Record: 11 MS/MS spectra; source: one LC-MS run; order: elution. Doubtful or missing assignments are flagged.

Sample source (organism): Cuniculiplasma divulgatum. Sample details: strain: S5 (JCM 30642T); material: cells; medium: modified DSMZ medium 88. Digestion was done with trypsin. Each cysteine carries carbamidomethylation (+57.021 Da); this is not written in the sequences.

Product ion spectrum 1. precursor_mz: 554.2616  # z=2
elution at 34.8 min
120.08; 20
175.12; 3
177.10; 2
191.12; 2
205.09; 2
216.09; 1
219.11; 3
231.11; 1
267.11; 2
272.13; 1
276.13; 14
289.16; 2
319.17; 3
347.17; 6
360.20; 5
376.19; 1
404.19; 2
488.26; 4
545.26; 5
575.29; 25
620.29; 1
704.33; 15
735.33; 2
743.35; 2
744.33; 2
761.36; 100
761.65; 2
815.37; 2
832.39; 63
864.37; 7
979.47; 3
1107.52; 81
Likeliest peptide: AGFAGESQANR
Chance of being right: 99%
Formula: C45H70N16O17
Monoisotopic mass: 1106.5105 Da
Precursor mass error: -1.7 ppm
Cleavages seen: 9 of 10
Residues whose order the peaks leave open: A1-G2
Matched peaks:
  175.12 y1
  191.12 internal FA-28
  219.11 internal FA
  272.13 y2-17
  276.13 b3
  289.16 y2
  319.17 a4
  347.17 b4
  360.20 y3
  376.19 a5
  404.19 b5
  488.26 y4
  545.26 p-18(2+)
  575.29 y5
  704.33 y6
  743.35 y7-18
  744.33 y7-17
  761.36 y7
  815.37 y8-17
  832.39 y8
  979.47 y9
  1107.52 p

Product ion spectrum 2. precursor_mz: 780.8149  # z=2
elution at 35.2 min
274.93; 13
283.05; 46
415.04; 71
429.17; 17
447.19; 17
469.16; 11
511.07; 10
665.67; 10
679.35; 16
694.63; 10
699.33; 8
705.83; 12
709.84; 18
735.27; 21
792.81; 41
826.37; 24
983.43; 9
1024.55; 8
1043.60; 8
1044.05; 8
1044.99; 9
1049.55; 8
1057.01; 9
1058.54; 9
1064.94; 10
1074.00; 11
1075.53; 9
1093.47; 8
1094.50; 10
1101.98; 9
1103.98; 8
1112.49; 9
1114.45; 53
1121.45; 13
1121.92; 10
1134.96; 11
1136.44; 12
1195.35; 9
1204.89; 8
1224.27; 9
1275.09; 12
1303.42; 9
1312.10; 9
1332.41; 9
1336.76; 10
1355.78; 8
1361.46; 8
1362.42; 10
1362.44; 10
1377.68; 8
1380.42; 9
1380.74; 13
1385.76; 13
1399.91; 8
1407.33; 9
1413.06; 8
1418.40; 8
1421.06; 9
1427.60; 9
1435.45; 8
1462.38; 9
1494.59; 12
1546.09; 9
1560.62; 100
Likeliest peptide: GSGSASPPGGAPGGM(ox)GGED
Chance of being right: 55%
Other candidates: GSGSASPPGGAP(ox)GGMGGED (confidence 5%)
Too few site-determining ions to place the modification firmly.
Matched peaks for the first candidate:
  429.17 b6-18
  447.19 b6
  735.27 y8
  826.37 b11
  1114.45 y13
  1427.60 b18
  1560.62 p

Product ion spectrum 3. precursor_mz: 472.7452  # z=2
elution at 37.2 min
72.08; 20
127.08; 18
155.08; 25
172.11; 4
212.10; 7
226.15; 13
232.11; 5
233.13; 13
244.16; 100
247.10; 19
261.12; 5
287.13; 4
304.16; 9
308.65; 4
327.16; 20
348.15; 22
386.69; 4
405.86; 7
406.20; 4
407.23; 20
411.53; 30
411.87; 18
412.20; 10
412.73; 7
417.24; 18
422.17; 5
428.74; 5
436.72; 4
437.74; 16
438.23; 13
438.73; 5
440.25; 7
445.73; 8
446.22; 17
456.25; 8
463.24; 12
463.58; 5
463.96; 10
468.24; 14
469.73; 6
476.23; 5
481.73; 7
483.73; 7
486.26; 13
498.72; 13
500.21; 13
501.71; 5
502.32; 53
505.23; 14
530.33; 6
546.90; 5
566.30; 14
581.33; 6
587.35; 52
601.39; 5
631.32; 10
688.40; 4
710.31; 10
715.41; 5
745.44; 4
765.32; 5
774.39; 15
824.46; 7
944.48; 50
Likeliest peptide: GGDQGLIER
Chance of being right: 90%
Formula: C38H65N13O15
Monoisotopic mass: 943.4723 Da
Precursor mass error: +3.7 ppm
Cleavages seen: 5 of 8
Residues whose order the peaks leave open: G1-D3, E8-R9
Matched peaks:
  287.13 y2-17
  304.16 y2
  417.24 y3
  530.33 y4
  587.35 y5
  715.41 y6
  944.48 p

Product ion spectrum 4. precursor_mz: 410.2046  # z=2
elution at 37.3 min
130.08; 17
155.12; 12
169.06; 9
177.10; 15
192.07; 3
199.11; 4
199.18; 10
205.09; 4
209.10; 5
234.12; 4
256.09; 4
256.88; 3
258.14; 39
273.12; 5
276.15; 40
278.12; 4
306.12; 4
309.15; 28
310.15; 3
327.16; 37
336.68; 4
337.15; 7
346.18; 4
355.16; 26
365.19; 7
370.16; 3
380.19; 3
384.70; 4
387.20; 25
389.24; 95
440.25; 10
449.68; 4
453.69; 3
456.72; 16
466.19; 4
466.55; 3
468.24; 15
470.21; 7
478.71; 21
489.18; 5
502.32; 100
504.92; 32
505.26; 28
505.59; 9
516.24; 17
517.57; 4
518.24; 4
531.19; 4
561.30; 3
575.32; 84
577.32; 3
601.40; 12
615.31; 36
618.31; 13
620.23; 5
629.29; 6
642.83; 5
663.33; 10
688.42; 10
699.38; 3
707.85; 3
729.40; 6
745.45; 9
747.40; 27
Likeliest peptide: GFVEPDR
Chance of being right: 90%
Formula: C36H54N10O12
Monoisotopic mass: 818.3923 Da
Precursor mass error: +2.9 ppm
Cleavages seen: 3 of 6
Residues whose order the peaks leave open: G1-F2, P5-R7
Matched peaks:
  177.10 a2
  273.12 y2-17
  387.20 y3
  516.24 y4
  615.31 y5

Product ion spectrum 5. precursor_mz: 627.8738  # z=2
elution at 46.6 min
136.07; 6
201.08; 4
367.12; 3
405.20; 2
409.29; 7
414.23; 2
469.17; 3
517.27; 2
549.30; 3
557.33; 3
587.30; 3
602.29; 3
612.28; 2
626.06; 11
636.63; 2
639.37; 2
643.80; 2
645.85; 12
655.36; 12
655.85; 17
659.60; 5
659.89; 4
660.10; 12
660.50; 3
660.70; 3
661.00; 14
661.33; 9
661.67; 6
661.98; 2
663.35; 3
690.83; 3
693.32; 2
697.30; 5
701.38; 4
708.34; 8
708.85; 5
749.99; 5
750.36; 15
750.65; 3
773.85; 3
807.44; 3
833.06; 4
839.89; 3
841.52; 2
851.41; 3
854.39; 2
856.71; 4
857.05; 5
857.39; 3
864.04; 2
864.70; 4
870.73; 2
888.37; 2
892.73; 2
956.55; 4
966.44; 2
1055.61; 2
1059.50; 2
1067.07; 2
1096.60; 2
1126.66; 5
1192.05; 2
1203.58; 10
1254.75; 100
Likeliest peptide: KAVDLGLTVNPK
Chance of being right: 90%
Formula: C56H99N15O17
Monoisotopic mass: 1253.7343 Da
Precursor mass error: -1.0 ppm
Cleavages seen: 4 of 11
Residues whose order the peaks leave open: L5-K12
Matched peaks:
  414.23 b4
  841.52 y8
  956.55 y9
  1055.61 y10
  1126.66 y11
  1254.75 p

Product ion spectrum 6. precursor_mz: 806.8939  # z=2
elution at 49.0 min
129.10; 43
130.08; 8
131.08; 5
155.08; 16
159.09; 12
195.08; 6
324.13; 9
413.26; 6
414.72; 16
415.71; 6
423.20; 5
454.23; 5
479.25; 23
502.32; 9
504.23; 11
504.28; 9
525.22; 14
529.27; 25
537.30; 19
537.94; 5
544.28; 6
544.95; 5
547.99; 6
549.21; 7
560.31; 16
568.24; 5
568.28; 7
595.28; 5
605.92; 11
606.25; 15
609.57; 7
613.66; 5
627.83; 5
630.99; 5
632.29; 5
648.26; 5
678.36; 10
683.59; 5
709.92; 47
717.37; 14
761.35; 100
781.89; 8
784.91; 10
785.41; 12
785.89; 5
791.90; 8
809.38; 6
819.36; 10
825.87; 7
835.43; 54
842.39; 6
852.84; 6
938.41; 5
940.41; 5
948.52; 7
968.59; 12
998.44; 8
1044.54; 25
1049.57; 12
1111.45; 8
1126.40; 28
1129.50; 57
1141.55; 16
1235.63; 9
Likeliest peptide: KEEFYDQIEVANK
Chance of being right: 60%
Matched peaks:
  130.08 y1-17
  560.31 y5
  632.29 b10-18(2+)
  940.41 b7

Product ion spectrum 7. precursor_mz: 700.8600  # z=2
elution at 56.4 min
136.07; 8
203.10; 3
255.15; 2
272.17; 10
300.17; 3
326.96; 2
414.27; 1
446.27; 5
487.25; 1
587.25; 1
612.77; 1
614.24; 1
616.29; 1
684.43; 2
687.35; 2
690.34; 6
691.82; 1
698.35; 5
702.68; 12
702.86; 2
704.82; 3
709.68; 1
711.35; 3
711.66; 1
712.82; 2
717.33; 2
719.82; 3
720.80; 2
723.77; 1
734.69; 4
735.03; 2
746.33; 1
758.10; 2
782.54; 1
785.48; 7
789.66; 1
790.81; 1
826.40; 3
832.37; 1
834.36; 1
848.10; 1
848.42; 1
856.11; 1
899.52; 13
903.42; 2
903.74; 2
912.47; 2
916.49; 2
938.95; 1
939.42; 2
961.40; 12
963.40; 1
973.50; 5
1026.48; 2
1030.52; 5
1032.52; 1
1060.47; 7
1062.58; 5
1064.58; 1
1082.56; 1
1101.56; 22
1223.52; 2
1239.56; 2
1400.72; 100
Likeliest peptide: WIAGPSVEDAISR
Chance of being right: 99%
Formula: C62H97N17O20
Monoisotopic mass: 1399.7096 Da
Precursor mass error: -2.9 ppm
Cleavages seen: 6 of 12
Residues whose order the peaks leave open: W1-I2, P5-V7, E8-D9, I11-R13
Matched peaks:
  272.17 a2
  300.17 b2
  446.27 y4
  487.25 y9(2+)
  690.34 y6
  973.50 y9
  1026.48 b10
  1030.52 y10
  1101.56 y11

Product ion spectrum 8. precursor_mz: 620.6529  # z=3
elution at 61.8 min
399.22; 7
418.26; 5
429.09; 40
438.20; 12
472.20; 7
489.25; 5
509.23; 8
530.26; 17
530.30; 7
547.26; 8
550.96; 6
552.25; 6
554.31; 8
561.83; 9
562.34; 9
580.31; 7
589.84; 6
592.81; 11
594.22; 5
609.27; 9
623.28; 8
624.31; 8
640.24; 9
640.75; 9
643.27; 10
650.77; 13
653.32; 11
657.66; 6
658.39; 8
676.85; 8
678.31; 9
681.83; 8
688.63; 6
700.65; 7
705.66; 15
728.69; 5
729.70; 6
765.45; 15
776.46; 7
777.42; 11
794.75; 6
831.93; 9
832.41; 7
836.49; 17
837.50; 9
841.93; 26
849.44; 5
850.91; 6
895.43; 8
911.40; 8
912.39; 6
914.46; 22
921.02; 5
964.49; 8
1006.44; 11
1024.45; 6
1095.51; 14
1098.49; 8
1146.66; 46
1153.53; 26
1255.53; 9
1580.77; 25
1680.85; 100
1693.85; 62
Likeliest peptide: ESHQNVDTIALFSGITK
Chance of being right: 90%
Formula: C81H130N22O28
Monoisotopic mass: 1858.9425 Da
Precursor mass error: -3.0 ppm
Cleavages seen: 4 of 16
Residues whose order the peaks leave open: E1-T8, L11-S13, G14-K17
Matched peaks:
  418.26 y4
  765.45 y7
  836.49 y8
  911.40 b8
  1006.44 b9-18
  1024.45 b9
  1095.51 b10

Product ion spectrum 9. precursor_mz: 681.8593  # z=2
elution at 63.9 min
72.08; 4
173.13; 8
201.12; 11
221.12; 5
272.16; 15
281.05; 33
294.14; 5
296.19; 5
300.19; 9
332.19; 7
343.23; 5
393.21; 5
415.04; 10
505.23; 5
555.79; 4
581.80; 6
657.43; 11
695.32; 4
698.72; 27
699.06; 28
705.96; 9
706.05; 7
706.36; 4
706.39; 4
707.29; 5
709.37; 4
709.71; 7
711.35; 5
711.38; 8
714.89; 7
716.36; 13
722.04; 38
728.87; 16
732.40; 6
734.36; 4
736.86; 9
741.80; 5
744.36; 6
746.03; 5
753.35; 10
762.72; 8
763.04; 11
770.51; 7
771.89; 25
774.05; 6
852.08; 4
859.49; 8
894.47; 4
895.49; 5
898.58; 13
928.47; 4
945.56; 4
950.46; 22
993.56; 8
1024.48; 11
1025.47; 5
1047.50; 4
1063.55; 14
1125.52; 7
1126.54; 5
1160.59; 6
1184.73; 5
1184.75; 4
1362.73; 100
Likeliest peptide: SLVLGLQFGDEGK
Chance of being right: 90%
Formula: C61H99N15O20
Monoisotopic mass: 1361.7191 Da
Precursor mass error: -11.0 ppm
Cleavages seen: 4 of 12
Residues whose order the peaks leave open: S1-L2, G5-F8, G9-K13
Matched peaks:
  173.13 a2
  201.12 b2
  300.19 b3
  505.23 y5
  581.80 y11(2+)
  950.46 y9
  1063.55 y10
  1362.73 p

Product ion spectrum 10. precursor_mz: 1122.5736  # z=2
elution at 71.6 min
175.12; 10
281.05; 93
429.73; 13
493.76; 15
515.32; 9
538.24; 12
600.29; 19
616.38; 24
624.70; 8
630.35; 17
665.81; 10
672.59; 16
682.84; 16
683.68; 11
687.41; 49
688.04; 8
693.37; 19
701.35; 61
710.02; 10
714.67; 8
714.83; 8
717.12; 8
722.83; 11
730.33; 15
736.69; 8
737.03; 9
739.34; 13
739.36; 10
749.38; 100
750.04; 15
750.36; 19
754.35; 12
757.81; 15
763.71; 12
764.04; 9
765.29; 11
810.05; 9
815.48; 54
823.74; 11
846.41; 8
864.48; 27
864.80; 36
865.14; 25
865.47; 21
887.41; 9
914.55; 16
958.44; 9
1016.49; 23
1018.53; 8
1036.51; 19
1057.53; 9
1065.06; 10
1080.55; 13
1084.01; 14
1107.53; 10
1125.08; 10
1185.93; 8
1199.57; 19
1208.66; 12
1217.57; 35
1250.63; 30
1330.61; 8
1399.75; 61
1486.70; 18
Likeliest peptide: GGNDPNTGLPIYMVQATNIIR
Chance of being right: 90%
Formula: C97H158N28O31S
Monoisotopic mass: 2243.1369 Da
Precursor mass error: -1.9 ppm
Cleavages seen: 8 of 20
Residues whose order the peaks leave open: G1-I11, N18-I20
Matched peaks:
  175.12 y1
  515.32 y4
  616.38 y5
  687.41 y6
  815.48 y7
  914.55 y8
  1036.51 b11
  1199.57 b12
  1208.66 y10
  1330.61 b13

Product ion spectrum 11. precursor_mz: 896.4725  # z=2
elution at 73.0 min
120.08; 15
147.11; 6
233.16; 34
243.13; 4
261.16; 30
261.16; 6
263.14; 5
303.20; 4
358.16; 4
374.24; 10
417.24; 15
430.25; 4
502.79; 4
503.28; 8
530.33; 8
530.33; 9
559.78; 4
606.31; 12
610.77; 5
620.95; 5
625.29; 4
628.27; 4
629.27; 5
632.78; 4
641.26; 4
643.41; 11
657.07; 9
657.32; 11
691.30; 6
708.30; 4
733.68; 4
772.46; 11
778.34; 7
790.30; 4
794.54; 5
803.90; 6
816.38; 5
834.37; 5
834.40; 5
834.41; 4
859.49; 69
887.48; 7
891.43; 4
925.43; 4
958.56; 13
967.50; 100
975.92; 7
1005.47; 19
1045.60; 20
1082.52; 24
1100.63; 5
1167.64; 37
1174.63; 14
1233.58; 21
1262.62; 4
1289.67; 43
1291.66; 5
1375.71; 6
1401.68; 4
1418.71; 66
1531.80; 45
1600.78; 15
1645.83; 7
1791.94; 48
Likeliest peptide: FIIEDESVSEILNGVK
Chance of being right: 99%
Formula: C80H130N18O28
Monoisotopic mass: 1790.9302 Da
Precursor mass error: +0.1 ppm
Cleavages seen: 13 of 15
Residues whose order the peaks leave open: F1-I2, G14-V15
Matched peaks:
  147.11 y1
  233.16 a2
  261.16 b2
  303.20 y3
  358.16 internal IED
  374.24 b3
  417.24 y4
  430.25 y8(2+)
  503.28 b4
  530.33 y5
  643.41 y6
  772.46 y7
  816.38 b7-18
  834.40 b7
  859.49 y8
  887.48 p-18(2+)
  958.56 y9
  1045.60 y10
  1174.63 y11
  1262.62 b11
  1289.67 y12
  1375.71 b12
  1401.68 y13-17
  1418.71 y13
  1531.80 y14
  1645.83 b15
  1791.94 p